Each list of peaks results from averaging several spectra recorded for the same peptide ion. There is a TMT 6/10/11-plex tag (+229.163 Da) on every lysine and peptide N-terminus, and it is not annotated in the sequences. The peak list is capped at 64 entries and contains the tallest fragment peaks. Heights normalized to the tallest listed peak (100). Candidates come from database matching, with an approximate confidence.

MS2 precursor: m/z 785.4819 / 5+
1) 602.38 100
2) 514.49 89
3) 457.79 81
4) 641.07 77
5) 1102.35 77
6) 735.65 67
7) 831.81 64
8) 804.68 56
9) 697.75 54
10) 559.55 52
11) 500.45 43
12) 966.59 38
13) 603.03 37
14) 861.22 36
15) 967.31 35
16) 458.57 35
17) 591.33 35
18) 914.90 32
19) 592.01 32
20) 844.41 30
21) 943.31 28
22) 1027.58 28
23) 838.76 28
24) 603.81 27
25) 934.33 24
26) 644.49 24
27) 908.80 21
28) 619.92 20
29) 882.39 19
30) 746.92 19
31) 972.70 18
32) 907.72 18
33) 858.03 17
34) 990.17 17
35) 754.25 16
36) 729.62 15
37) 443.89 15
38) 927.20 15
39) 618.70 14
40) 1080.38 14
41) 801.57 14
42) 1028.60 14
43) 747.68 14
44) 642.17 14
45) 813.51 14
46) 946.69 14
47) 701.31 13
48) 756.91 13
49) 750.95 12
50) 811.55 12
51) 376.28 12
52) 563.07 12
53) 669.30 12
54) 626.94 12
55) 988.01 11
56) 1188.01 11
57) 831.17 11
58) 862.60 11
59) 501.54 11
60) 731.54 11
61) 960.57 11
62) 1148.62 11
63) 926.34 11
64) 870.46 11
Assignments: 602.38 is y3, 514.49 is b5²⁺, 457.79 is b4²⁺, 641.07 is b8²⁺, 1102.35 is y13²⁺, 804.68 is b11²⁺, 697.75 is b9²⁺, 559.55 is a1, 966.59 is y20³⁺, 861.22 is b12²⁺, 591.33 is b7²⁺, 914.90 is y18³⁺, 844.41 is y16³⁺, 1027.58 is b5, 746.92 is b10²⁺, 907.72 is b19³⁺, 1028.60 is b5 isotope, 946.69 is y10²⁺, 701.31 is b2, 376.28 is y1, 563.07 is b6²⁺
Proposed peptide: KNVNLPGVIVDLPTLTDKDKEDILK (confidence 0.99)
PTMs: only the fixed ones
Elemental formula: C164[13C]20H313N36[15N]5O50
Order not fixed by the main ion series: K1-N2, V3-N4, P13-L15, T16-D19, K20-D22

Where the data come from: In terms of species, the sample is from Zea mays. MS2 fragmentation method: CID. Fragment tolerance: 0.5 m/z.